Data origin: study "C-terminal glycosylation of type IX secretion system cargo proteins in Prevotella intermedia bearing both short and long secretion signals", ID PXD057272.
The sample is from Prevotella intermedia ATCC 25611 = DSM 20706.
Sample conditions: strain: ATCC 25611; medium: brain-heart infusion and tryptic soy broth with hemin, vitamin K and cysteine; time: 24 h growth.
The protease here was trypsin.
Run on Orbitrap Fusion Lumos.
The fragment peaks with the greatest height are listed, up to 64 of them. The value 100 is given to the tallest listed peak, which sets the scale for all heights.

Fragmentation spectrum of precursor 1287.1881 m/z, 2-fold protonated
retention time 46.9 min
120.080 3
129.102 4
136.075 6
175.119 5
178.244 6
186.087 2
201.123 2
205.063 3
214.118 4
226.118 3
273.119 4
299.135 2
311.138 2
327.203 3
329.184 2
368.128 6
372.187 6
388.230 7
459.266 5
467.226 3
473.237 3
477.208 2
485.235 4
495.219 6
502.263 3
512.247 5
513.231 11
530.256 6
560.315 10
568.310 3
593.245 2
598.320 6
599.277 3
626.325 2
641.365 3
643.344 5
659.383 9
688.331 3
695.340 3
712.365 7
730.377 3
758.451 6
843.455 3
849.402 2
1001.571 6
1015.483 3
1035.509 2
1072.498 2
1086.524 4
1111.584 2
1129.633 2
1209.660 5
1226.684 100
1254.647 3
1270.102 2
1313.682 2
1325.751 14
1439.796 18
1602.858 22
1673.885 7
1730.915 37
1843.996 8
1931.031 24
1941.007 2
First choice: GTSANVISLGAYNVPQGSVVVTAGGVR
Reliability: secure, 99%
Also possible: none
Theoretical neutral mass: 2572.3609 Da
Cleavages seen: 17 of 26
Residues the ladder does not order: G1-V6, G17-V19, G24-V26
What each peak is: 175.119 y1, 388.230 y4, 459.266 y5, 560.315 y6, 659.383 y7, 758.451 y8, 1001.571 y11, 1129.633 y12, 1226.684 y13, 1325.751 y14, 1439.796 y15, 1602.858 y16, 1673.885 y17, 1730.915 y18, 1843.996 y19, 1931.031 y20, 530.256 b6, 643.344 b7, 730.377 b8, 843.455 b9, 1209.660 y13-NH3, 299.135 b4-H2O, 512.247 b6-H2O, 513.231 b6-NH3, 712.365 b8-H2O, 502.263 a6, 186.087 int(AN), 201.123 int(IS), 214.118 int(NV), 226.118 int(PQ), 273.119 int(SAN), 327.203 int(NVI), 329.184 int(SLGA), 372.187 int(SANV), 568.310 int(PQGSVV), 136.075 Y immonium